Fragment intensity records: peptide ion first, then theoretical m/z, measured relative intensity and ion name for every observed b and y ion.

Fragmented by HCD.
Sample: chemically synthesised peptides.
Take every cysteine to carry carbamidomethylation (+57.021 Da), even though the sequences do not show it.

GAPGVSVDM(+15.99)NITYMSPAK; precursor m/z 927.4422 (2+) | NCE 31
```
147.1128 / 34.69 y1
218.1499 / 17.70 y2
226.1186 / 17.75 b3
283.1401 / 38.96 b4
315.2027 / 100.00 y3
382.2085 / 24.45 b5
402.2347 / 73.78 y4
533.2752 / 16.47 y5
586.2780 / 19.79 y10^2+
683.3359 / 16.44 b8
696.3385 / 50.83 y6
797.3862 / 64.11 y7
814.8866 / 4.30 y15^2+
863.4130 / 97.51 y16^2+
898.9315 / 12.82 y17^2+
910.4703 / 29.91 y8
1024.5132 / 19.09 y9
1171.5486 / 2.42 y10
1286.5756 / 14.04 y11
1385.6439 / 7.37 y12
1452.6498 / 8.18 b14
1472.6760 / 24.76 y13
1539.6818 / 6.69 b15
```

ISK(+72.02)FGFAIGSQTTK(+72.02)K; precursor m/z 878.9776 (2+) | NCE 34
```
147.1128 / 13.54 y1
201.1234 / 9.36 b2
347.2289 / 33.86 y2
401.2395 / 18.75 b3
448.2766 / 20.34 y3
503.2824 / 3.00 y9^2+
548.3079 / 3.13 b4
549.3243 / 22.09 y4
605.3273 / 3.26 y11^2+
605.3293 / 3.26 b5
677.3828 / 7.04 y5
752.3978 / 4.12 b6
764.4149 / 15.69 y6
821.4363 / 100.00 y7
822.4356 / 24.50 y14^2+
823.4349 / 3.53 b7
934.5204 / 50.15 y8
1005.5575 / 63.72 y9
1152.6259 / 29.10 y10
1209.6473 / 85.64 y11
1356.7158 / 55.03 y12
1556.8319 / 3.12 y13
1643.8639 / 2.79 y14
```

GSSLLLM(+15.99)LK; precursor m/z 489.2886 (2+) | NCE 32
```
145.0608 / 24.21 b2
147.1128 / 36.55 y1
232.0928 / 13.50 b3
260.1969 / 21.89 y2
317.2038 / 36.89 y5^2+
407.2323 / 33.91 y3
417.2619 / 5.84 y7^2+
458.2609 / 6.23 b5
520.3163 / 82.18 y4
633.4004 / 100.00 y5
746.4844 / 22.44 y6
833.5165 / 32.62 y7
```

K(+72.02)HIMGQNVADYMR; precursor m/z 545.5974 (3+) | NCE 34
```
175.1190 / 15.32 y1
306.1594 / 5.15 y2
320.1678 / 1.09 b5^2+
338.1823 / 29.64 b2
384.1971 / 2.61 b6^2+
441.2185 / 5.72 b7^2+
451.2664 / 30.69 b3
469.2228 / 46.90 y3
490.7527 / 2.23 b8^2+
582.3068 / 20.50 b4
584.2497 / 41.38 y4
639.3283 / 11.93 b5
655.2868 / 100.00 y5
754.3552 / 11.88 y6
767.3868 / 27.12 b6
868.3982 / 7.14 y7
881.4298 / 36.28 b7
980.4982 / 1.76 b8
```

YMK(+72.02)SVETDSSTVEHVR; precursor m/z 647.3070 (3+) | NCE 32
```
175.1190 / 44.85 y1
206.1268 / 7.30 y3^2+
270.6481 / 4.33 y4^2+
274.1874 / 24.58 y2
291.6332 / 0.97 b4^2+
295.1111 / 28.10 b2
320.1823 / 9.52 y5^2+
341.1674 / 1.88 b5^2+
370.7061 / 13.53 y6^2+
405.6888 / 2.25 b6^2+
411.2463 / 53.52 y3
414.2221 / 13.11 y7^2+
457.7382 / 20.67 y8^2+
495.2272 / 71.14 b3
513.7261 / 1.37 b8^2+
515.2516 / 20.67 y9^2+
540.2889 / 100.00 y4
557.2421 / 1.99 b9^2+
565.7755 / 21.86 y10^2+
582.2592 / 16.33 b4
630.2968 / 42.29 y11^2+
639.3573 / 58.20 y5
651.2819 / 1.84 b11^2+
679.8309 / 15.72 y12^2+
681.3276 / 5.65 b5
723.3470 / 52.20 y13^2+
740.4050 / 54.10 y6
765.3374 / 0.99 b13^2+
810.3702 / 15.70 b6
823.4050 / 44.73 y14^2+
827.4370 / 49.02 y7
888.9253 / 6.10 y15^2+
911.4179 / 0.96 b7
914.4690 / 54.79 y8
1026.4448 / 5.91 b8
1029.4960 / 41.21 y9
1130.5437 / 55.52 y10
1200.5089 / 0.73 b10
1259.5862 / 35.18 y11
1358.6547 / 11.68 y12
1445.6866 / 13.15 y13
1645.8027 / 0.14 y14
```

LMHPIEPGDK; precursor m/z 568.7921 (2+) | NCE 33
```
147.1128 / 53.08 y1
245.1318 / 32.18 b2
262.1397 / 5.87 y2
319.1612 / 6.54 y3
378.2003 / 13.39 y7^2+
382.1907 / 43.65 b3
416.2140 / 100.00 y4
438.2258 / 7.61 b8^2+
446.7298 / 39.26 y8^2+
545.2566 / 13.96 y5
592.3276 / 7.71 b5
658.3406 / 8.81 y6
721.3702 / 11.81 b6
755.3934 / 85.64 y7
875.4444 / 11.04 b8
892.4523 / 74.80 y8
1023.4928 / 16.35 y9
```

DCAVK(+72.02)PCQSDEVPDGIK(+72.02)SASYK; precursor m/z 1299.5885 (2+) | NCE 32
```
147.1128 / 10.88 y1
310.1761 / 6.94 y2
397.2082 / 20.21 y3
468.2453 / 8.89 y4
555.2773 / 25.37 y5
755.3934 / 24.07 y6
925.4989 / 12.32 y8
1031.4285 / 1.30 b8
1137.5786 / 100.00 y10
1236.6471 / 8.48 y11
1480.7166 / 5.04 y13
1558.6512 / 1.89 b13
1567.7487 / 1.23 y14
```

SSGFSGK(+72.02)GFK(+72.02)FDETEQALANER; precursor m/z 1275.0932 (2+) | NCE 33
```
175.1190 / 27.86 y1
232.0928 / 7.82 b3
304.1616 / 11.96 y2
379.1612 / 8.72 b4
418.2045 / 28.08 y3
489.2416 / 45.07 y4
602.3256 / 32.50 y5
673.3628 / 34.69 y6
723.3308 / 5.98 b7
801.4213 / 21.03 y7
930.4639 / 17.65 y8
1031.5116 / 33.33 y9
1160.5542 / 44.02 y10
1275.5812 / 70.26 y11
1422.6495 / 100.00 y12
1622.7656 / 50.05 y13
1769.8341 / 19.12 y14
1826.8556 / 66.85 y15
```

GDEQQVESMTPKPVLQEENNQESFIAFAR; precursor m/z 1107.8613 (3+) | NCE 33
```
173.0557 / 37.60 b2
175.1190 / 57.42 y1
246.1561 / 36.91 y2
302.0983 / 29.25 b3
393.2245 / 39.94 y3
430.1569 / 32.42 b4
464.2616 / 77.64 y4
558.2155 / 47.90 b5
657.2839 / 27.51 b6
724.4141 / 40.48 y6
811.4461 / 100.00 y7
940.4887 / 88.62 y8
948.9540 / 20.06 b17^2+
996.4947 / 22.56 y17^2+
1068.5472 / 38.16 y9
1109.0686 / 61.38 y19^2+
1268.6287 / 26.59 y22^2+
1296.6332 / 37.96 y11
1333.1499 / 55.18 y23^2+
1382.6842 / 21.95 y24^2+
1425.6757 / 21.39 y12
1427.6471 / 25.98 b13
1554.7183 / 29.98 y13
1682.7769 / 24.08 y14
1991.9822 / 27.08 y17
```

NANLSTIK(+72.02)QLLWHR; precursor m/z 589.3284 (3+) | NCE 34
```
175.1190 / 63.13 y1
186.0873 / 69.14 b2
300.1302 / 23.97 b3
312.1779 / 59.62 y2
498.2572 / 94.92 y3
526.8036 / 28.12 y7^2+
583.3456 / 13.05 y8^2+
611.3412 / 60.84 y4
633.8695 / 15.20 y9^2+
634.8641 / 6.98 b11^2+
677.3855 / 28.47 y10^2+
714.3781 / 3.77 b7
724.4253 / 59.28 y5
733.9276 / 10.93 y11^2+
790.9490 / 8.75 y12^2+
796.4332 / 4.17 b13^2+
826.4676 / 3.75 y13^2+
852.4839 / 82.37 y6
1052.6000 / 100.00 y7
1155.6368 / 3.34 b10
1165.6841 / 29.79 y8
1266.7317 / 23.86 y9
1268.7208 / 4.93 b11
1353.7638 / 30.98 y10
```

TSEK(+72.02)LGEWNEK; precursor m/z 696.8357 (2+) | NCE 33
```
147.1128 / 10.48 y1
189.0870 / 16.09 b2
276.1554 / 7.89 y2
318.1296 / 4.93 b3
390.1983 / 21.86 y3
518.2457 / 14.59 b4
538.2745 / 5.06 y8^2+
559.2617 / 5.29 b9^2+
576.2776 / 31.18 y4
631.3297 / 2.42 b5
705.3203 / 10.71 y5
762.3417 / 100.00 y6
875.4258 / 73.58 y7
1075.5419 / 24.55 y8
1204.5845 / 11.41 y9
1291.6165 / 2.92 y10
```